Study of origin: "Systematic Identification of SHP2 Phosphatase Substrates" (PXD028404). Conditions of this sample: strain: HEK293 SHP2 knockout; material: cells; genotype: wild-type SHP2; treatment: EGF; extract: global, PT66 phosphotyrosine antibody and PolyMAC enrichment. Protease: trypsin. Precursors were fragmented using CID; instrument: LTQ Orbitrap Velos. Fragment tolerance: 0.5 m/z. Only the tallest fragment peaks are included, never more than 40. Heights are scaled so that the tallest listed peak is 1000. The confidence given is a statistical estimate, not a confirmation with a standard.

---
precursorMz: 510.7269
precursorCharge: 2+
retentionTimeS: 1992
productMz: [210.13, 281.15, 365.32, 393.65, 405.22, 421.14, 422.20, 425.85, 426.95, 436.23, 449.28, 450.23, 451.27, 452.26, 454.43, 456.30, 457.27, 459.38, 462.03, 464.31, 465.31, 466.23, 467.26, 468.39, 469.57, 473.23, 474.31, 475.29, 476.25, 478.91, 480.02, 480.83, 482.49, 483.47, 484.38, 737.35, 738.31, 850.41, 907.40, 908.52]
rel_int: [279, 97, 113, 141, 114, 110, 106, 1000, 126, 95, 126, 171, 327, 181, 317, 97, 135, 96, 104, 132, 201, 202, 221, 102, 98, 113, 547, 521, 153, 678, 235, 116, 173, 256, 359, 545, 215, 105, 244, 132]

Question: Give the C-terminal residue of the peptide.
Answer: Lysine, written K.

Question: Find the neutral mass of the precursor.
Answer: 1019.439 Da, i.e. (m/z − 1.00728) × 2.

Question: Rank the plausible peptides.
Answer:
1) LGIY(+79.97)EAM(+15.99)K	0.98

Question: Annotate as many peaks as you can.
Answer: {"365.32": "y3", "425.85": "y6(2+)", "454.43": "y7(2+)", "737.35": "y5", "738.31": "y5+i", "850.41": "y6", "907.40": "y7", "908.52": "y7+i"}